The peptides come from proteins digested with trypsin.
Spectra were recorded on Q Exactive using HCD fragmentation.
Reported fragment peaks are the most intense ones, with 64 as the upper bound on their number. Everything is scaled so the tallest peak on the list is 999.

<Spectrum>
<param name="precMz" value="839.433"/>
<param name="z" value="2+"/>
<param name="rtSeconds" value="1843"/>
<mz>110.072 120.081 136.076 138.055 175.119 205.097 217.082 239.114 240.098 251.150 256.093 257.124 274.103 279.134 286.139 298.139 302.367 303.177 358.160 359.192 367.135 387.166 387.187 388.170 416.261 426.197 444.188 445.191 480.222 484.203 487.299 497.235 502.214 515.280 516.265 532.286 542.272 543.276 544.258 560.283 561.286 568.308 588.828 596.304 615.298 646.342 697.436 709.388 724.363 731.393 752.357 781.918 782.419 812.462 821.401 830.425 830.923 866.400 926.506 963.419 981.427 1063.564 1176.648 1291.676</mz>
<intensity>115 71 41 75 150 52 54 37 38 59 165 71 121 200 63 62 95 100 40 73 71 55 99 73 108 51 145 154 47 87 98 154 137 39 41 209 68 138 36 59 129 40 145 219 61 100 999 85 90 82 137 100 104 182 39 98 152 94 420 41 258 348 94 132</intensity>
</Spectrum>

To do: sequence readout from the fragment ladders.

Precursor record: m/z 839.433 | charge 2+ | neutral mass 1676.851 Da.

Series: y; read from: C-terminus; start: water plus a proton (19.018):
y1 175.119: +156.101 = R
y2 303.177: +128.058 = Q
y3 416.261: +113.084 = L/I
y4 487.299: +71.038 = A
y6 697.436: +210.137 = a gap that fits L/I + P (order open)
y7 812.462: +115.026 = D
y8 926.506: +114.044 = N
y9 1063.564: +137.058 = H
y10 1176.648: +113.084 = L/I
y11 1291.676: +115.028 = D
What remains between the final y ion and the whole peptide (MH+)? 386.18 = residues left unassigned

b ladder, read from the N-terminal end, beginning with a proton (1.007):
b2 217.082: +216.075 = a gap that fits D + T, or E + S (order open)
b3 274.103: +57.021 = G
b4 387.187: +113.084 = L/I
b5 502.214: +115.027 = D
b6 615.298: +113.084 = L/I
b7 752.357: +137.059 = H
b8 866.400: +114.043 = N
b9 981.427: +115.027 = D

Result: [gap 216.075]GLDLHND[gap 210.137]ALQR, incomplete where a mass is shown. L stands for leucine or isoleucine, which have the same mass.

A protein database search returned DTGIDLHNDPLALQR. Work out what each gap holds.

216.075: DT, 216.075 by calculation
210.137: PL, 210.137 by calculation
The peptide's calculated mass is 1676.848 Da.

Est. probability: 99%
Annotated peaks: 110.072 -> H immonium; 175.119 -> y1; 217.082 -> b2; 251.150 -> internal LH; 256.093 -> b3-H2O; 274.103 -> b3; 286.139 -> internal GID; 303.177 -> y2; 359.192 -> a4; 367.135 -> internal HND; 387.187 -> b4; 416.261 -> y3; 480.222 -> internal DLHN; 484.203 -> b5-H2O; 487.299 -> y4; 502.214 -> b5; 532.286 -> y9 2+; 588.828 -> y10 2+; 615.298 -> b6; 646.342 -> y11 2+; 697.436 -> y6; 724.363 -> a7; 731.393 -> y13 2+; 752.357 -> b7; 781.918 -> y14 2+; 782.419 -> y14 2+ M+1; 812.462 -> y7; 830.425 -> precursor-H2O 2+; 830.923 -> precursor-NH3 2+; 866.400 -> b8; 926.506 -> y8; 963.419 -> b9-H2O; 981.427 -> b9; 1063.564 -> y9; 1176.648 -> y10; 1291.676 -> y11